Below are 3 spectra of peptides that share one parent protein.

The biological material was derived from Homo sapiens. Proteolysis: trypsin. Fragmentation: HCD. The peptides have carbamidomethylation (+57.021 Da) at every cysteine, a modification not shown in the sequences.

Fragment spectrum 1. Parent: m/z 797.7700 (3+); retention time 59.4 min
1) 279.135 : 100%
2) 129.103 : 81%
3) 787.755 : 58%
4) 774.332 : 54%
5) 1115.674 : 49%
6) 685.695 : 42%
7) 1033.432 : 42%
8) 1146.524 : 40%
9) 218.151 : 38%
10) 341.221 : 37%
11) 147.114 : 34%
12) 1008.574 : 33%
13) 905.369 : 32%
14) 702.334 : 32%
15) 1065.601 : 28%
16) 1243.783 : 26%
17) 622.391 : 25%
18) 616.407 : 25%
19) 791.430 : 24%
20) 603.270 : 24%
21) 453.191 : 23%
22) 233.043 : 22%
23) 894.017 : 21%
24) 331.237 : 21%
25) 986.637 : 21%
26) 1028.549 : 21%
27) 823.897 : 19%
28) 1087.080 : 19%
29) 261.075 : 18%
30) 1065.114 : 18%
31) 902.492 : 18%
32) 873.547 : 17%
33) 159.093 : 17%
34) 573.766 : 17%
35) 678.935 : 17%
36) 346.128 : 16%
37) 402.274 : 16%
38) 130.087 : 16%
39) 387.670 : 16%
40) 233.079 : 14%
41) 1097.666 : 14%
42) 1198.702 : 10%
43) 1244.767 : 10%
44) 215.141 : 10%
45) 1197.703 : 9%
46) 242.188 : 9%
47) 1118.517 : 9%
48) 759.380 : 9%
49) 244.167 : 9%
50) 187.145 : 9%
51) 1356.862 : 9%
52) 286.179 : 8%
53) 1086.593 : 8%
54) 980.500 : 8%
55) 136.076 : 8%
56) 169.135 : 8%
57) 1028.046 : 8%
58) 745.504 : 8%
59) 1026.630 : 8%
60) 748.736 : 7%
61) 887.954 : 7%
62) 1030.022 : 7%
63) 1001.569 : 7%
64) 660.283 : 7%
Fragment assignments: {"129.103": "y1-H2O", "1115.674": "y10", "218.151": "y2", "147.114": "y1", "1008.574": "y18^2", "1243.783": "y11", "622.391": "y11^2", "616.407": "y6", "894.017": "y16^2", "331.237": "y3", "986.637": "y9", "1065.114": "y19^2", "873.547": "y8", "678.935": "y12^2", "402.274": "y4", "130.087": "y1-NH3", "1097.666": "y10-H2O", "1356.862": "y12", "286.179": "int. TLA"}
Rank 1: MMITQGNMQLKELEKTLALAK
P(correct): 0.99

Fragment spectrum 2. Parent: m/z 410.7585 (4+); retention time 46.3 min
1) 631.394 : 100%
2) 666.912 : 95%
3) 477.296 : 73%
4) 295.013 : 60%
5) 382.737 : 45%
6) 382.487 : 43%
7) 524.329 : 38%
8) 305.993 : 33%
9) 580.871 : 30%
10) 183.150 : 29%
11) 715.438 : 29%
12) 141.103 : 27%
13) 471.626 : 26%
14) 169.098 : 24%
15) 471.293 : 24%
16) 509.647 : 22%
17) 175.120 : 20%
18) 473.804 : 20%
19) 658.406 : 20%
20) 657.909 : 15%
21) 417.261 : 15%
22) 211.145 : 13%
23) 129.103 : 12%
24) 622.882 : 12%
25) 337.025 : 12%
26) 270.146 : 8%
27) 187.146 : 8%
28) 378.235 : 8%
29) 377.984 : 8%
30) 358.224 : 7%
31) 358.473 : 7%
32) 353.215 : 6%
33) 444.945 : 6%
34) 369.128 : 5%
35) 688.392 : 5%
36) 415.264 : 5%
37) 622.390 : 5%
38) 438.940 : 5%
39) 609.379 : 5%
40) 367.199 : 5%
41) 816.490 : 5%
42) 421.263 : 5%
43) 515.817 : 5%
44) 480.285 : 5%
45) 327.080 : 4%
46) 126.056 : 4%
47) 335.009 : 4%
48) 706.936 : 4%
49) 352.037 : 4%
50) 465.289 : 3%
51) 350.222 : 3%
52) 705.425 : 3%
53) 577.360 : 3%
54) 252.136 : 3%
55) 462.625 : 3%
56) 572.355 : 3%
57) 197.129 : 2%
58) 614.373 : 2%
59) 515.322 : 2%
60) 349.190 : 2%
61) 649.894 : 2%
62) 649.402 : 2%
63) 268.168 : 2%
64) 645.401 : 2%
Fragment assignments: {"631.394": "y10^2", "666.912": "y11^2", "477.296": "y12^3", "382.737": "y13^4 M+1", "382.487": "y13^4", "524.329": "y8^2", "580.871": "y9^2", "183.150": "a2", "715.438": "y12^2", "141.103": "int. PA-CO", "169.098": "int. PA", "471.293": "int. TLKQ", "509.647": "y13^3", "175.120": "y1", "473.804": "y7^2", "658.406": "y11-NH3^2", "657.909": "y11-H2O^2", "417.261": "y6^2", "211.145": "b2", "622.882": "y10-NH3^2", "270.146": "int. PAT", "358.224": "y12^4", "358.473": "y12^4 M+1", "353.215": "y5^2", "444.945": "y11^3", "688.392": "y5-NH3", "622.390": "y10-H2O^2", "367.199": "int. PPAT", "816.490": "y6-NH3", "421.263": "y10^3", "515.817": "y8-NH3^2", "480.285": "b5", "465.289": "y7-NH3^2", "705.425": "y5", "577.360": "y4", "252.136": "int. PAT-H2O", "572.355": "y9-NH3^2", "515.322": "y8-H2O^2"}
Rank 1: LPPATLTLKQFVRR
P(correct): 0.99

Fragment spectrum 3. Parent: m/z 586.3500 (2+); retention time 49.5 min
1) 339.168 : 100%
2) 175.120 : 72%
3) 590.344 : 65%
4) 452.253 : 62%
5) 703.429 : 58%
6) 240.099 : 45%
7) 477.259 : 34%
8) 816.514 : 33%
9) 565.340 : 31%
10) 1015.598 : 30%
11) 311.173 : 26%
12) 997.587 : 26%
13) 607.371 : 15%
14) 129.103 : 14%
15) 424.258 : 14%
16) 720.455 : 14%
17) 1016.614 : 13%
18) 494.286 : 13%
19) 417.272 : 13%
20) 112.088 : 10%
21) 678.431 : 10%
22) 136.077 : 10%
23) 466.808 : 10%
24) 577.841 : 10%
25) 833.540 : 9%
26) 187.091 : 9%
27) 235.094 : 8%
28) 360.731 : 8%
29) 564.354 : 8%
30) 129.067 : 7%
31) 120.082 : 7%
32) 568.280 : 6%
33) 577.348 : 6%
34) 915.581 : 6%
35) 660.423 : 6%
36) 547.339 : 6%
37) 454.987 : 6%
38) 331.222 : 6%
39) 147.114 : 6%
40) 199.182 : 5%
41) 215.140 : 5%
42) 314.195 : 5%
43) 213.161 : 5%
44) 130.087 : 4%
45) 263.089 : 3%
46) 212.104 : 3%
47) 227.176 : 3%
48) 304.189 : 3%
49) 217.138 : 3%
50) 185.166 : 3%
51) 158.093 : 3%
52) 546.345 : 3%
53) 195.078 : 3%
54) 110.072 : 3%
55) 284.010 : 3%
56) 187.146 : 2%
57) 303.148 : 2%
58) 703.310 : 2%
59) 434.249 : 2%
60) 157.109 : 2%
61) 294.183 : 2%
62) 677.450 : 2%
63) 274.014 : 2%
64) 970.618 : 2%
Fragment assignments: {"339.168": "b3", "175.120": "y1", "590.344": "y4-NH3", "452.253": "b4", "703.429": "y5-NH3", "240.099": "b2", "477.259": "y3-NH3", "816.514": "y6-NH3", "565.340": "b5", "311.173": "a3", "997.587": "b8", "607.371": "y4", "424.258": "a4", "720.455": "y5", "494.286": "y3", "417.272": "y6^2", "112.088": "immonium R-NH3", "136.077": "immonium Y", "466.808": "y7^2", "577.841": "parent-NH3^2", "833.540": "y6", "360.731": "y5^2", "577.348": "parent-H2O^2", "915.581": "y7-NH3", "331.222": "y2", "199.182": "int. LL-CO", "314.195": "y2-NH3", "213.161": "int. VL", "212.104": "a2", "227.176": "int. LL", "304.189": "y4^2", "185.166": "int. VL-CO", "158.093": "y1-NH3", "546.345": "int. LLYR", "157.109": "y1-H2O"}
Rank 1: (pyro)-QQVLLLYRR
P(correct): 0.90

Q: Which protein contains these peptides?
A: LYR motif-containing protein 2 (LYRM2, Q9NU23).

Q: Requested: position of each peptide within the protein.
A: LPPATLTLKQFVRR (6-19), QQVLLLYRR (20-28), MMITQGNMQLKELEKTLALAK (67-87).

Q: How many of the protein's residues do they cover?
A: 50% (44 of 88 residues).